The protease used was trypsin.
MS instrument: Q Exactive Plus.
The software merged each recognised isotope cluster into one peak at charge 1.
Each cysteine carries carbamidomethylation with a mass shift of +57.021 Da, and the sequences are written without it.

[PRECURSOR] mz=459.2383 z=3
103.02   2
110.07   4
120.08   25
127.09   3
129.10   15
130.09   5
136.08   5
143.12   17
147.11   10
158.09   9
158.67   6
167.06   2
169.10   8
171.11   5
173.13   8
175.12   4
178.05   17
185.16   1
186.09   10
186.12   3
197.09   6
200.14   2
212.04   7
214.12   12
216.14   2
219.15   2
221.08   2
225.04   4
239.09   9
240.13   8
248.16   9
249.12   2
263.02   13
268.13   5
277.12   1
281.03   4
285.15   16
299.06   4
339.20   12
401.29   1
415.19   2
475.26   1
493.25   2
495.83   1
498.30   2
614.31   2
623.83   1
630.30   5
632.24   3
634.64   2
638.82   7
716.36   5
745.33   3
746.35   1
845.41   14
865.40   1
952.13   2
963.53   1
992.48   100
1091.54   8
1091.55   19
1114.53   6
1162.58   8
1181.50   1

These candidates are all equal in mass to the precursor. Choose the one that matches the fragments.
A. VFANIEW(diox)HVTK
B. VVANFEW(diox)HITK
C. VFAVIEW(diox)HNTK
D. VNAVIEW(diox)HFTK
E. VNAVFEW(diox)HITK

VNAVFEW(diox)HITK, candidate E. Matches (b and y ions) = 3 for A, 7 for B, 3 for C, 8 for D and 11 for E.

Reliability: 90%
Ions assigned: 110.07: H immonium | 120.08: F immonium | 129.10: y1-18 | 130.09: y1-17 | 143.12: int. AV-28 | 147.11: y1 | 158.09: int. NA-28 | 171.11: int. AV | 186.09: int. NA | 186.12: a2 | 197.09: b2-17 | 214.12: b2 | 248.16: y2 | 249.12: int. FE-28 | 268.13: b3-17 | 277.12: int. FE | 285.15: b3 | 498.30: y4 | 630.30: y10-17^2 | 632.24: int. FEW(diox)H | 638.82: y10^2 | 716.36: y5 | 845.41: y6 | 992.48: y7 | 1091.55: y8 | 1162.58: y9